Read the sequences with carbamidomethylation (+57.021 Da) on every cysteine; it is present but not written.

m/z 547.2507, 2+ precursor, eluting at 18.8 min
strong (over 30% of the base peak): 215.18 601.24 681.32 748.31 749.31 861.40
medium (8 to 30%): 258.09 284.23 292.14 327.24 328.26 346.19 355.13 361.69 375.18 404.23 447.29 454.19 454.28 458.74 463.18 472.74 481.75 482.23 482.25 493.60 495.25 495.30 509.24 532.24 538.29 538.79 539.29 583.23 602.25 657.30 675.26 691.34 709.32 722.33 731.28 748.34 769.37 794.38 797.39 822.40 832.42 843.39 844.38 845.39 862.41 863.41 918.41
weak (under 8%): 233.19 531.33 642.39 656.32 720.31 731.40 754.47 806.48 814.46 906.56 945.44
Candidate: HNDSM[Oxidation]FLTL
Probability: 0.99
Precursor error: -3.8 ppm
Bond coverage: 4 of 8
Taxon: Saccharomyces cerevisiae
Measured neutral mass: 1092.487 Da
Specificity: one end was not made by the enzyme
Peak assignments: 601.24: b5 | 748.31: b6 | 861.40: b7 | 215.18: y2-H2O | 454.28: b4 | 602.25: b5 M+1 | 538.29: p-H2O^2+ | 583.23: b5-H2O | 731.28: b6-NH3 | 844.38: b7-NH3 | 346.19: y3 | 843.39: b7-H2O | 862.41: b7 M+1 | 233.19: y2 | 720.31: a6 | 945.44: b8-NH3

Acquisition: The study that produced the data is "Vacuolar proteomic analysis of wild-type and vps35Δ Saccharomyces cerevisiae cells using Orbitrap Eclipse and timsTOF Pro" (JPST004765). Sample organism: Saccharomyces cerevisiae. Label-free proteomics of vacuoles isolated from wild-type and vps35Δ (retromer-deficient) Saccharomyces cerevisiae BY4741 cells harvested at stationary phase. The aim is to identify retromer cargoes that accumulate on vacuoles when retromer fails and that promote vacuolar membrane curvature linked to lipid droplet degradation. Experimental condition: strain: BY4741; material: isolated vacuoles; genotype: wild type; time: stationary phase. The peptides come from proteins digested with trypsin. MS2 resolution: low (0.5 m/z tolerance).